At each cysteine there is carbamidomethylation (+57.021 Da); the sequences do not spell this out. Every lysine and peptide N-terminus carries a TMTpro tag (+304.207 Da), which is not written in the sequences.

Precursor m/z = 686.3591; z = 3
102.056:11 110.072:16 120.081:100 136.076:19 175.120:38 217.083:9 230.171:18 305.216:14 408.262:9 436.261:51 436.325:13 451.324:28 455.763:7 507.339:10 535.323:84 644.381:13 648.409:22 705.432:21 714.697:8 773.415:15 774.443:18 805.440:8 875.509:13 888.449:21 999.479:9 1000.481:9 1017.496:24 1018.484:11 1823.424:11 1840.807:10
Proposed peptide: MVLGSTFEDEQEVIR (confident, 99%)
PTMs: only the fixed ones
Chemical formula: C83[13C]7H146N20[15N]2O30S
Theoretical neutral mass: 2056.0471 Da
Precursor error: +4.0 ppm
Intensity explained: 74%
Backbone bonds with an ion: 9 of 14
Measured neutral mass: 2056.055 Da
Ions assigned: {"imm(E)": 102.056, "imm(F)": 120.081, "y1": 175.120, "tag ion": 305.216, "a1": 408.262, "b1": 436.261, "b2": 535.323, "y5": 644.381, "b3": 648.409, "b4": 705.432, "y6": 773.415, "b5-H2O": 774.443, "b6-H2O": 875.509, "y7": 888.449, "y8-H2O": 999.479, "y8-H2O iso1": 1000.481, "y8": 1017.496}

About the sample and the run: The sample comes from Mus musculus. Conditions of this sample: material: medial prefrontal cortex. Peptides were generated by digestion with trypsin. Instrument of acquisition: Orbitrap Fusion Lumos.